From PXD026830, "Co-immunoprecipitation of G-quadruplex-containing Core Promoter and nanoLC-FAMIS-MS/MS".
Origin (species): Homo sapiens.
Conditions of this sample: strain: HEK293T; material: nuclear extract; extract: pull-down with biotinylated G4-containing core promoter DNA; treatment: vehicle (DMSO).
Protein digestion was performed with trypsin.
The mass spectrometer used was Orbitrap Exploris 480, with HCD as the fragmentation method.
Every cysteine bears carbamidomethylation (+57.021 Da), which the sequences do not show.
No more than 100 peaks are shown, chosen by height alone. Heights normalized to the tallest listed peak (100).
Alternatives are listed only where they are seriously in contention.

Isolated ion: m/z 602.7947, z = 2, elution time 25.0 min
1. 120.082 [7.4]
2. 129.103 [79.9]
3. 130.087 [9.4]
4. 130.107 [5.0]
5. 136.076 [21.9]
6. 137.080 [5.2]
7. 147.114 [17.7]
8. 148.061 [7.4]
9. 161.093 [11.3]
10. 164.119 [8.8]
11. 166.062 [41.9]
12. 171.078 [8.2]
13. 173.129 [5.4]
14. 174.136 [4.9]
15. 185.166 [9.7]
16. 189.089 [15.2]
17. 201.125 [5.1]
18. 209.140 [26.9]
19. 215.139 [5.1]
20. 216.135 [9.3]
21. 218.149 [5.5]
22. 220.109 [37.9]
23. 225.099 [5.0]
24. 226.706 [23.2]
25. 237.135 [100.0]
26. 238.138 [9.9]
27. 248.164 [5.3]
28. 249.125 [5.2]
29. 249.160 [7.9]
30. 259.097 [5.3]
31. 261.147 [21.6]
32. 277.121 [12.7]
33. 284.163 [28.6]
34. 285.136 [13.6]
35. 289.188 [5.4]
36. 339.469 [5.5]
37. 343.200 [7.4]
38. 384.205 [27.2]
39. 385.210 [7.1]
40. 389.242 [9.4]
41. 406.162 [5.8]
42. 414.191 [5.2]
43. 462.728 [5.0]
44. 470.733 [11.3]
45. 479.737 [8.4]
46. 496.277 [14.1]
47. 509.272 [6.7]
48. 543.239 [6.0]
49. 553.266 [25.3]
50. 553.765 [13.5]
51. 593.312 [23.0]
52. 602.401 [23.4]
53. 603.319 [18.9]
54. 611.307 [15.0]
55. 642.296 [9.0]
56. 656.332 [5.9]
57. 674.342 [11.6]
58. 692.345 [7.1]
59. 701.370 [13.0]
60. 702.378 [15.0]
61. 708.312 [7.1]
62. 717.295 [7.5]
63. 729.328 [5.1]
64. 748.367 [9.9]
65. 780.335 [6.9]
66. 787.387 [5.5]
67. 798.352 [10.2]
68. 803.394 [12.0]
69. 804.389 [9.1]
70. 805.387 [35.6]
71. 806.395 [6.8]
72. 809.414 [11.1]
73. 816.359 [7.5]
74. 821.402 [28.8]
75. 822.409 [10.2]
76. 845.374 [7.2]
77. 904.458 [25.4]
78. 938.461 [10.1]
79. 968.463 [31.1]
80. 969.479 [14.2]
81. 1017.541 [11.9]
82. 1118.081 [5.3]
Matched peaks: 120.082 is imm(F) | 148.061 is y1+ | 209.140 is a2+ | 237.135 is b2+ | 238.138 is b2+ iso1 | 261.147 is y2+ | 384.205 is b3+ | 385.210 is b3+ iso1 | 389.242 is y3+ | 406.162 is internal FEE | 553.266 is y9++ | 553.765 is y9++ iso1 | 642.296 is b5+ | 674.342 is y6-H2O+ | 692.345 is y6+ | 729.328 is b6+ | 798.352 is b7-H2O+ | 803.394 is y7-H2O+ | 816.359 is b7+ | 821.402 is y7+ | 822.409 is y7+ iso1 | 968.463 is y8+
Assignment: VHFEESSKLE
Confidence in the match: 99%
Mods: none
Molecular formula: C53H81N13O19
Theoretical neutral mass: 1203.5772 Da
Mass error: -1.9 ppm
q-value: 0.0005
Protein match: X-ray repair cross-complementing protein 6 (XRCC6, P12956)
Residues: 231-240
Precursor neutral mass: 1203.575 Da
Cleavage: one end was not made by the enzyme
Order taken from the database: none